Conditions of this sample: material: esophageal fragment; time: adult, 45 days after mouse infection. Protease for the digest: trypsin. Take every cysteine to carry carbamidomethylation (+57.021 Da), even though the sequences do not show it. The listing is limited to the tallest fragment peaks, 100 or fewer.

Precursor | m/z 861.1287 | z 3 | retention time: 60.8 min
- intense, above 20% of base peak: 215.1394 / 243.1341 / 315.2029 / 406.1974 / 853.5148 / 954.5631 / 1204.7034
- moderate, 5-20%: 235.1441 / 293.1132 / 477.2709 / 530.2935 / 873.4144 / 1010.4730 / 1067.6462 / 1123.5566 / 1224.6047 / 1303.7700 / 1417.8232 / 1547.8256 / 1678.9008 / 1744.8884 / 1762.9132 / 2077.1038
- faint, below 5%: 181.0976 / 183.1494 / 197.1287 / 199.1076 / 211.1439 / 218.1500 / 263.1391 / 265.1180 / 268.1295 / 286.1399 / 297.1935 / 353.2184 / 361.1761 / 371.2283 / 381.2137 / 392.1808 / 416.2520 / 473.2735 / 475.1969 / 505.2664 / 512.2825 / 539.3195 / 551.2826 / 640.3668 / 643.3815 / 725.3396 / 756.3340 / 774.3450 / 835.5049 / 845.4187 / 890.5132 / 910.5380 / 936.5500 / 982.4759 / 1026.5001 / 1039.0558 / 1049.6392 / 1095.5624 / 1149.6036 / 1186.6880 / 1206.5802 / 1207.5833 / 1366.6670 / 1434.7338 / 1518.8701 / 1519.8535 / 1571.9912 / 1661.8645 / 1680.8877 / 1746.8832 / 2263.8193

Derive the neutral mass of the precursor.
2580.364 Da [(m/z − 1.00728) × 3].

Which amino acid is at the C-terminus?
K, lysine.

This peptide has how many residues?
The peptide has 24 residues.

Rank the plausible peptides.
IEYVPTSLCTNVHITPLIGGTPAK (almost certain, 99%)

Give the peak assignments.
243.13 = b2, 406.20 = b3, 1204.70 = y12, 954.56 = y10, 853.51 = y9, 315.20 = y3, 215.14 = a2, 235.14 = internal-YV-CO, 530.29 = y6, 1067.65 = y11, 2077.10 = y20, 1678.90 = y16, 477.27 = a4, 1303.77 = y13, 1417.82 = y14, 293.11 = internal-EY, 643.38 = y7, 268.13 = internal-PTS-H2O, 1039.06 = y20^2, 286.14 = internal-PTS, 1518.87 = y15, 1186.69 = y12-H2O, 199.11 = internal-PT, 505.27 = b4, 936.55 = y10-H2O, 218.15 = y2, 1661.86 = y16-NH3, 416.25 = y4, 263.14 = internal-YV, 265.12 = internal-EY-CO, 512.28 = y6-H2O, 539.32 = internal-PLIGGT, 835.50 = y9-H2O, 197.13 = internal-VP, 473.27 = y5, 211.14 = internal-PL, 183.15 = internal-PL-CO, 181.10 = internal-PT-H2O, 392.18 = internal-EYV, 475.20 = internal-CTNV, 297.19 = y3-H2O, 1049.64 = y11-H2O